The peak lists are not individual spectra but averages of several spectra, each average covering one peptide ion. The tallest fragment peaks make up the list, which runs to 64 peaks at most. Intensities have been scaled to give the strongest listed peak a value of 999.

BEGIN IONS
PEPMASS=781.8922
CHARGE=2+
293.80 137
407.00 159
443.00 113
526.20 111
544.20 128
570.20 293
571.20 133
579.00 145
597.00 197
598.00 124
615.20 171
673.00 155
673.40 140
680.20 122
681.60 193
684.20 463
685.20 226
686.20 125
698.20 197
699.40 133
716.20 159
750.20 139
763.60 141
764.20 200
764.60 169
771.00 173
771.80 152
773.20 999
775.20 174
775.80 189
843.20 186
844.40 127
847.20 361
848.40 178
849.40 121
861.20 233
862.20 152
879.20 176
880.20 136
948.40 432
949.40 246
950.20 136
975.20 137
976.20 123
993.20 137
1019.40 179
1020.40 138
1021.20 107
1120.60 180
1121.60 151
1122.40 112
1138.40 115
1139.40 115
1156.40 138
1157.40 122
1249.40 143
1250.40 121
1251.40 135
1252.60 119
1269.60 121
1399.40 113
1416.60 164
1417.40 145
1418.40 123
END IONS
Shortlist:
1. SLIETATYNYIM[Oxidation]K, probability 0.99
Modified residues: oxidation on M12
Elemental formula: C70H111N15O23S
Backbone bonds with an ion: 10 of 12
Order taken from the database: S1-I3
Peak identities:
293.80,y2
407.00,y3
443.00,b4
526.20,b5-H2O
544.20,b5
570.20,y4
571.20,y4 iso1
615.20,b6
684.20,y5
685.20,y5 iso1
698.20,b7-H2O
716.20,b7
773.20,parent-H2O²⁺
847.20,y6
879.20,b8
948.40,y7
949.40,y7 iso1
993.20,b9
1019.40,y8
1020.40,y8 iso1
1120.60,y9
1121.60,y9 iso1
1138.40,b10-H2O
1139.40,b10-NH3
1156.40,b10
1157.40,b10 iso1
1249.40,y10
1250.40,y10 iso1
1269.60,b11
1416.60,b12
1417.40,b12 iso1

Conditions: Taxonomy: Danio rerio. Dissociation method: CID. Fragments were measured at unit resolution, so match them within 0.5 m/z.